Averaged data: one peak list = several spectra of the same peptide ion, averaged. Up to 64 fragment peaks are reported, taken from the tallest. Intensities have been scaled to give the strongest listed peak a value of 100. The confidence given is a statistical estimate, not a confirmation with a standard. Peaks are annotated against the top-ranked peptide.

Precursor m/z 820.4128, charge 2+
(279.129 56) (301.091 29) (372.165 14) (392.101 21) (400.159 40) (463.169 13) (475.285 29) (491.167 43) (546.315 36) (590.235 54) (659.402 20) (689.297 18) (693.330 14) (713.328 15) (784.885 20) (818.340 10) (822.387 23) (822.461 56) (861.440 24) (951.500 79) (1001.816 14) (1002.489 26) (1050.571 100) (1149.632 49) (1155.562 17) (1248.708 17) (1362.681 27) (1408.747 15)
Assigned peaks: 475.29 [y5], 546.32 [y6 +A], 659.40 [y7 +L], 822.46 [y8 +Y], 951.50 [y9 +E], 1050.57 [y10 +V], 1149.63 [y11 +V], 1248.71 [y12 +V], 1408.75 [y13 +C(cam)], 784.89 [y14^2 +C(cam)], 392.10 [b3 +AC(cam)C(cam)], 491.17 [b4 +V], 590.24 [b5 +V], 689.30 [b6 +V], 818.34 [b7 +E], 463.17 [a4]
Candidate peptides:
  AC(cam)C(cam)VVVEYLAGGTLK, secure, 99%
Calculated mass: 1638.8110 Da
Explained intensity: 66%

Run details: The sample under study is from Zea mays. Peptides were fragmented with CID.